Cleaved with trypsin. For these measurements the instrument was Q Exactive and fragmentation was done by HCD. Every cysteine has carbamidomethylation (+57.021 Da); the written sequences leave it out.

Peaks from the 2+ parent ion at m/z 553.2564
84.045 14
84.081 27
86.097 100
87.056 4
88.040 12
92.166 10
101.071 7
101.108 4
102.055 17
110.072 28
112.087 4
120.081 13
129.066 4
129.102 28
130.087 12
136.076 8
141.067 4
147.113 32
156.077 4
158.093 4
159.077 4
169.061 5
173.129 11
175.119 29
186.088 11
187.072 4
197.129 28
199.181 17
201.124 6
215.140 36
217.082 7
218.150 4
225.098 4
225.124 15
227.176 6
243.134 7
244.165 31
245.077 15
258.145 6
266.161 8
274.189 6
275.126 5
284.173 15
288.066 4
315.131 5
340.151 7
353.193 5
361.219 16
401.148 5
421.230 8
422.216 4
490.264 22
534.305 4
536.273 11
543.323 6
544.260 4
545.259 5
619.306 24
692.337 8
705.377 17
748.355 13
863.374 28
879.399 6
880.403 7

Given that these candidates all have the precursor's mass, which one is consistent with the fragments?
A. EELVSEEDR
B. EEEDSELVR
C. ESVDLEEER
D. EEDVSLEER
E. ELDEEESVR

The peptide is ELDEEESVR (E). Ion types: b and y; matched: 1 for A, 2 for B, 3 for C, 1 for D and 8 for E.

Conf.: 99%
Fragment annotation:
86.097 immonium L/I
215.140 a2+
175.119 y1+
863.374 y7+
619.306 y5+
490.264 y4+
102.055 a1+
361.219 y3+
225.124 b2-H2O+
84.045 immonium E-H2O
748.355 y6+
88.040 immonium D
340.151 b3-H2O+
243.134 b2+
274.189 y2+
158.093 y1-NH3+
112.087 immonium R-NH3